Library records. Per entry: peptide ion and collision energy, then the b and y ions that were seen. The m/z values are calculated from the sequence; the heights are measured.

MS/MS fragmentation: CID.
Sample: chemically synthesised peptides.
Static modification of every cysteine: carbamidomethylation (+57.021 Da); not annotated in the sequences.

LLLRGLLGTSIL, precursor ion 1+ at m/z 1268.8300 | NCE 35
433.266 1 y4
490.287 1 y5
496.361 9 b4
553.382 3 b5
603.371 1 y6
666.466 2 b6
716.455 1 y7
773.477 1 y8
779.550 7 b7
836.572 4 b8
929.578 5 y9
937.619 4 b9
1024.651 16 b10
1042.662 10 y10
1137.735 32 b11
1155.746 100 y11

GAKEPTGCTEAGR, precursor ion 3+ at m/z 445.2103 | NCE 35
129.066 10 b2
129.084 10 b3^2
175.119 3 y1
216.614 2 y4^2
232.140 16 y2
242.132 1 b5^2
257.161 9 b3
267.138 22 y5^2
292.656 19 b6^2
303.178 55 y3
321.166 14 b7^2
347.153 26 y6^2
375.664 29 y7^2
386.203 13 b4
401.182 70 b8^2
426.187 16 y8^2
432.220 66 y4
451.705 3 b9^2
474.714 20 y9^2
483.256 2 b5
516.227 38 b10^2
533.268 88 y5
539.235 11 y10^2
551.745 9 b11^2
580.256 2 b12^2
584.304 27 b6
603.283 100 y11^2
638.801 1 y12^2
641.325 16 b7
693.298 6 y6
750.320 10 y7
801.356 10 b8
851.368 1 y8
902.404 2 b9
948.420 1 y9
1031.446 1 b10
1077.463 1 y10

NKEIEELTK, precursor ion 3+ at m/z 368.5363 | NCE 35
122.076 1 b2^2
147.113 9 y1
181.126 1 y3^2
243.140 15 b4^2
243.145 15 b2
248.160 9 y2
307.661 4 b5^2
310.169 3 y5^2
361.245 6 y3
431.232 100 y7^2
479.248 13 b8^2
485.272 7 b4
490.287 5 y4
614.314 1 b5
619.330 3 y5
732.414 1 y6
743.357 1 b6

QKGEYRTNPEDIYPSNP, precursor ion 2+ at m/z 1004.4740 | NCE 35
317.146 2 y3
414.198 30 y4
577.262 22 y5
602.291 1 b10^2
690.346 12 y6
762.389 3 b6
783.365 5 y13^2
797.878 7 b13^2
846.405 11 b14^2
847.886 9 y14^2
863.437 6 b7
889.921 4 b15^2
934.415 5 y8
940.445 27 y16^2
946.942 100 b16^2
977.480 21 b8
1031.468 18 y9
1203.575 3 b10
1246.559 4 y11
1318.602 23 b11
1431.686 30 b12
1565.723 4 y13
1594.750 30 b13
1751.787 3 y15

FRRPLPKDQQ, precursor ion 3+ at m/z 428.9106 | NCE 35
147.076 12 y1
230.643 9 b3^2
259.632 1 y4^2
275.135 2 y2
279.169 1 b4^2
304.177 1 b2
308.158 1 y5^2
335.711 24 b5^2
384.237 11 b6^2
390.162 6 y3
413.227 2 y7^2
448.285 15 b7^2
460.278 3 b3
491.277 3 y8^2
505.798 79 b8^2
518.257 1 y4
569.328 2 y9^2
569.828 100 b9^2
615.310 6 y5
670.415 1 b5
767.468 1 b6
825.446 2 y7
895.562 1 b7
1010.589 1 b8

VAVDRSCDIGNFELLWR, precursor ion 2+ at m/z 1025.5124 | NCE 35
361.198 3 y2
385.208 1 b4
452.203 1 b8^2
474.282 2 y3
537.256 1 b10^2
541.309 3 b5
574.317 1 y9^2
587.366 14 y4
628.341 2 b6
667.812 5 b12^2
711.845 1 y11^2
716.409 4 y5
732.333 1 b13^2
755.361 1 y12^2
788.372 4 b7
833.412 77 y13^2
845.417 1 b15^2
863.477 6 y6
890.925 2 y14^2
903.399 100 b8
938.457 3 b16^2
940.460 3 y15^2
975.978 3 y16^2
977.520 4 y7
1016.483 37 b9
1034.542 10 y8
1073.504 3 b10
1147.626 98 y9
1187.547 5 b11
1262.653 6 y10
1334.616 2 b12
1422.683 5 y11
1463.658 13 b13
1509.715 10 y12
1576.742 5 b14
1665.817 1 y13
1689.827 5 b15
1780.844 1 y14
1875.906 6 b16

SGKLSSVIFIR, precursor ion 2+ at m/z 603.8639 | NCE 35
175.119 1 y1
237.140 1 b5^2
273.156 10 b3
288.203 2 y2
324.216 1 y5^2
330.190 1 b7^2
386.240 45 b4
411.248 1 y7^2
435.271 17 y3
460.266 1 b9^2
467.790 1 y8^2
473.272 13 b5
531.837 34 y9^2
548.355 20 y4
560.304 11 b6
560.348 11 y10^2
647.424 13 y5
659.372 8 b7
734.456 28 y6
772.456 7 b8
821.488 100 y7
919.525 2 b9
934.572 62 y8
1032.609 4 b10
1062.667 1 y9

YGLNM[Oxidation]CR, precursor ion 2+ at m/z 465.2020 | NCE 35
175.119 8 y1
221.092 27 b2
298.618 5 y4^2
334.176 14 b3
335.150 32 y2
355.160 52 y5^2
383.670 14 y6^2
448.219 27 b4
482.185 29 y3
595.254 6 b5
596.228 100 y4
709.312 37 y5
755.285 5 b6
766.333 46 y6

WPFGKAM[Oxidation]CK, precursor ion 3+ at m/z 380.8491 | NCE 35
147.113 1 y1
154.075 1 y2^2
227.593 1 y3^2
263.112 1 y4^2
284.139 2 b2
307.143 1 y2
308.666 1 b5^2
327.159 1 y5^2
344.184 1 b6^2
355.670 35 y6^2
417.702 1 b7^2
429.204 10 y7^2
431.208 1 b3
454.179 100 y3
477.730 62 y8^2
488.229 1 b4
497.717 9 b8^2
525.216 4 y4
616.324 1 b5
653.311 1 y5
687.361 1 b6
710.332 1 y6
857.401 1 y7

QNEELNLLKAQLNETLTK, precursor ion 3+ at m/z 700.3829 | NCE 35
243.109 5 b2
248.160 9 y2
296.171 1 y5^2
353.193 1 y6^2
361.245 7 y3
372.151 7 b3
409.735 3 y7^2
462.292 25 y4
473.764 3 y8^2
501.194 8 b4
509.282 14 y9^2
573.330 93 y10^2
577.314 6 b10^2
591.335 13 y5
614.278 7 b5
641.344 6 b11^2
686.414 45 y12^2
705.378 19 y6
728.321 2 b6
743.435 100 y13^2
754.907 1 b13^2
799.977 62 y14^2
818.462 63 y7
819.428 37 b14^2
841.405 3 b7
864.499 56 y15^2
869.952 1 b15^2
926.494 3 b16^2
929.020 85 y16^2
946.520 30 y8
954.489 6 b8
977.018 8 b17^2
986.042 2 y17^2
1017.557 41 y9
1082.584 2 b9
1145.652 7 y10
1153.621 1 b10
1258.737 1 y11
1508.807 1 b13

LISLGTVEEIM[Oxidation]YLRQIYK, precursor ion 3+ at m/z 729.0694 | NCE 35
212.134 1 y3^2
227.175 12 b2
276.163 1 y4^2
310.176 1 y2
314.207 5 b3
354.214 1 y5^2
423.260 1 y3
427.292 2 b4
484.313 1 b5
551.319 1 y4
565.805 1 y8^2
585.361 3 b6
622.347 2 y9^2
684.429 2 b7
686.868 3 y10^2
813.472 1 b8
879.958 100 y14^2
938.516 1 b16^2
942.514 1 b9
983.567 1 y7
1020.048 2 b17^2
1055.598 1 b10
1130.603 1 y8
1202.634 1 b11
1243.687 1 y9
1478.781 1 b13

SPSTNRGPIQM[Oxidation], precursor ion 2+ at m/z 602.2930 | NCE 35
185.092 4 b2
272.124 2 b3
294.112 32 y2
322.162 1 b6^2
350.672 1 b7^2
359.189 1 y6^2
373.172 3 b4
399.199 1 b8^2
407.196 3 y3
416.211 1 y7^2
455.741 6 b9^2
466.735 3 y8^2
487.215 5 b5
504.249 19 y4
510.251 33 y9^2
519.770 40 b10^2
558.777 23 y10^2
561.270 42 y5
643.316 31 b6
700.337 22 b7
717.371 12 y6
797.390 3 b8
831.414 18 y7
910.474 100 b9
932.462 12 y8
1019.494 16 y9
1038.533 45 b10
1116.547 1 y10

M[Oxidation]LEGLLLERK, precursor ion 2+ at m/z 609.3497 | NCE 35
261.127 22 b2
303.214 39 y2
329.716 2 y5^2
386.258 1 y6^2
390.169 33 b3
414.769 10 y7^2
432.257 25 y3
447.191 8 b4
535.832 11 y9^2
536.297 11 b9^2
545.341 58 y4
560.275 18 b5
658.425 68 y5
673.359 12 b6
771.509 17 y6
786.443 7 b7
828.530 100 y7
915.486 16 b8
957.573 60 y8
1070.657 5 y9
1071.587 12 b9

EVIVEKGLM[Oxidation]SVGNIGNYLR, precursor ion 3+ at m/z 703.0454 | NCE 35
226.137 1 y3^2
229.118 2 b2
288.203 2 y2
342.202 3 b3
368.211 1 y6^2
425.233 2 y7^2
441.271 3 b4
451.266 4 y3
453.743 6 y8^2
503.277 3 y9^2
508.278 2 b9^2
546.793 5 y10^2
551.794 5 b10^2
565.309 6 y4
570.313 5 b5
601.328 14 b11^2
622.331 87 y5
629.839 9 b12^2
676.853 4 y12^2
686.861 20 b13^2
698.408 1 b6
735.415 19 y6
743.403 100 b14^2
755.430 2 b7
769.411 6 y14^2
771.913 5 b15^2
828.935 6 b16^2
833.933 12 y15^2
849.458 12 y7
868.514 6 b8
883.467 16 y16^2
906.479 53 y8
910.467 9 b17^2
940.009 29 y17^2
967.009 12 b18^2
989.543 2 y18^2
1005.548 2 y9
1015.549 4 b9
1092.580 2 y10
1102.581 2 b10
1201.650 3 b11
1239.615 1 y11
1258.671 2 b12
1352.699 1 y12
1372.714 1 b13